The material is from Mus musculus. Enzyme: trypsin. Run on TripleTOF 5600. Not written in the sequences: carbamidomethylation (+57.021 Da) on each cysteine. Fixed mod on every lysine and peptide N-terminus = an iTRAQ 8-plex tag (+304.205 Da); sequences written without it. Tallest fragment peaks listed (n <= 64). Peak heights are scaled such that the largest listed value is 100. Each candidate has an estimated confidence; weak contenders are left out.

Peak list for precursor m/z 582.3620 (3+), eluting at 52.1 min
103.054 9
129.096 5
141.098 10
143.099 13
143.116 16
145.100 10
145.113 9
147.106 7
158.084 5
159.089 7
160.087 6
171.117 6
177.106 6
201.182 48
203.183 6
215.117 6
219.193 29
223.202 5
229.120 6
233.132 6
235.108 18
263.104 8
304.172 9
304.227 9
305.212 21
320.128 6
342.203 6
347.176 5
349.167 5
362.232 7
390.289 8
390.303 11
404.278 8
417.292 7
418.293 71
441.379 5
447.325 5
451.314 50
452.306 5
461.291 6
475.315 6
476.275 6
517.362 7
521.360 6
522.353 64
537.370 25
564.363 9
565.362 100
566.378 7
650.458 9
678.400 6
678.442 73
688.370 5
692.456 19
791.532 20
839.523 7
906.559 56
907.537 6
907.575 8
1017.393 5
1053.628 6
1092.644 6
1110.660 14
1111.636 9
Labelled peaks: intact tag = 305.21, LID internal = 342.20, a1 = 390.30, b1 = 418.29, y1 = 451.31, y2 = 522.35, a2 = 537.37, b2 = 565.36, a3 = 650.46, b3 = 678.44, y4 = 692.46, b4 = 791.53, y5 = 839.52, b5 = 906.56, b6 = 1053.63, b7-H2O = 1092.64, b7 = 1110.66
Leading candidate: LFLIDFGLAK (0.99)
Mods: only the fixed ones; Theoretical neutral mass: 1744.0749 Da; Precursor mass error: -6.1 ppm; Explained intensity: 58%; Cleavages seen: 9 of 9; Protein's organism: Mus musculus; Neutral mass: 1744.064 Da; Order not shown by the fragments: none